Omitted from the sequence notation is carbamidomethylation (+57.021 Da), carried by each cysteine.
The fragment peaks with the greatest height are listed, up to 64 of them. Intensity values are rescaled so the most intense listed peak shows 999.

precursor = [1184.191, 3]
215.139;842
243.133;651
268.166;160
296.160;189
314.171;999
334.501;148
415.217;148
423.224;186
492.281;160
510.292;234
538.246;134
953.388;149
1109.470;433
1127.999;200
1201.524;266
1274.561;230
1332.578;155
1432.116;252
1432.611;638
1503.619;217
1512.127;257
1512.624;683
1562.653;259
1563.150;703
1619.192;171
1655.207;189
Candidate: ELALTCAEDFFYTAHGGNTTIEGVNDADDFEK
Match probability: 90%
Modified residues: only the fixed ones
Bonds covered: 10 of 31
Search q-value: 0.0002
Taxon: Mus musculus
Observed mass: 3549.551 Da
Annotation:
314.171 b3
215.139 a2
1563.150 y28++ iso1
1512.624 y27++ iso1
243.133 b2
1432.611 y26++ iso1
1109.470 y10
1562.653 y28++
1512.127 y27++
1432.116 y26++
510.292 b5-H2O
1274.561 y23++
1503.619 y27-NH3++
296.160 b3-H2O
423.224 y3
1619.192 y29++
953.388 y8
538.246 y4

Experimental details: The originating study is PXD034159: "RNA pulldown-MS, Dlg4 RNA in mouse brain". The sample was obtained from Mus musculus. Experimental condition: material: brain lysate; extract: RNA pulldown eluate (biotin elution). Proteins were proteolysed with trypsin. Spectra from Q Exactive HF.